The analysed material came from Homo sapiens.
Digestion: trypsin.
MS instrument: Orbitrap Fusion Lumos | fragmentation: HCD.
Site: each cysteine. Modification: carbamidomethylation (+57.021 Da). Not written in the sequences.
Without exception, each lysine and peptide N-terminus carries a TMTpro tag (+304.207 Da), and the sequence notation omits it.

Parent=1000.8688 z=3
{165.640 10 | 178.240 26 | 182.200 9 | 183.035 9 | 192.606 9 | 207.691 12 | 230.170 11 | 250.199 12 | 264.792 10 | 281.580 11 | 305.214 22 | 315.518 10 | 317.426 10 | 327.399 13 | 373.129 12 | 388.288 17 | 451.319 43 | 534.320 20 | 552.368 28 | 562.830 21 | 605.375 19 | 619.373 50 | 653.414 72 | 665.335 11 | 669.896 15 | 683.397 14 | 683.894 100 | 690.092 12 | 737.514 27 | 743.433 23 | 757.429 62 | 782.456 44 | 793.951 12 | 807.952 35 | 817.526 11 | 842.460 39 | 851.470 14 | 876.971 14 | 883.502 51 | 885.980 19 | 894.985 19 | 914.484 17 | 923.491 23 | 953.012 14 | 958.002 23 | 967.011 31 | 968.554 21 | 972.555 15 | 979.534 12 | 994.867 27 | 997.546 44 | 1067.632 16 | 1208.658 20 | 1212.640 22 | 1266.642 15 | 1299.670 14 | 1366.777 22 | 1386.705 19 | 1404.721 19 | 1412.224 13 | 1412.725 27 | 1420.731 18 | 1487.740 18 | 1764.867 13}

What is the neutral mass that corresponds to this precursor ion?
Neutral mass = 3 × (m/z − 1.00728) = 2999.585 Da.

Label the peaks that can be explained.
y1+ +K (451.319); y2+ +T (552.368); y3+ +T (653.414); y4+ +E (782.456); y5+ +T (883.502); y6+ +N (997.546); y9+ +GSA (1212.640); y10+ +S (1299.670); y11+ +S (1386.705); y12+ +T (1487.740); b1+ +K (737.514); b4+ +SEN (1067.632); b4++ (534.320); b5++ +G (562.830); b6++ +L (619.373); b7+ +E (1366.777); b7++ (683.894); b8++ +F (757.429); b9++ +T (807.952); b10++ +S (851.470); b11++ +S (894.985); b12++ +G (923.491); b13++ +S (967.011); y6-H2O+ (979.534); b10-H2O++ (842.460); b11-H2O++ (885.980); b12-H2O++ (914.484); b13-H2O++ (958.002); b19-H2O++ (1266.642); p-H2O+++ (994.867); cleaved tag (305.214)

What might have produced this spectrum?
KSENGLEFTSSGSANTETTK
ID confidence: high, 99%

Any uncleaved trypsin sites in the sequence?
1 left uncut: after K1.